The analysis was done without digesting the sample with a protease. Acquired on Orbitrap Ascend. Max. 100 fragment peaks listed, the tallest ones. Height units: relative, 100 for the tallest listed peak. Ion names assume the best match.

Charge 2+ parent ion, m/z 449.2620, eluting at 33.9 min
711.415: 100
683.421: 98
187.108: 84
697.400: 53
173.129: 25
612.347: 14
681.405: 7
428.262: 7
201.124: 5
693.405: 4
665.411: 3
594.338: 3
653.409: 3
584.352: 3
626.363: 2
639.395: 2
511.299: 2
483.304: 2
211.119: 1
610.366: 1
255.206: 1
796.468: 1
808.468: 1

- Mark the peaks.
  711.415 b(7); 683.421 a(7); 187.108 y(2); 697.400 y(7); 173.129 a(2); 612.347 b(6); 428.262 b(4); 201.124 b(2); 693.405 b(7)-H2O; 594.338 b(6)-H2O; 584.352 a(6); 626.363 y(6); 796.468 y(8); 808.468 b(8)

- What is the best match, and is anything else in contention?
  TVARPSVPA (99%)

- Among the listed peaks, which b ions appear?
  b2, b4, b6, b7 and b8.

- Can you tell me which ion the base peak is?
  Assignment for m/z 711.415: b(7), i.e. the first 7 residues (TVARPSV), charge 1+.

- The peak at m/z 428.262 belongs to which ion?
  The signal at m/z 428.262 is annotated b(4): the first 4 residues (TVAR), charge 1+.

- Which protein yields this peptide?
  Complement decay-accelerating factor (CD55, P08174), residues 2 to 10.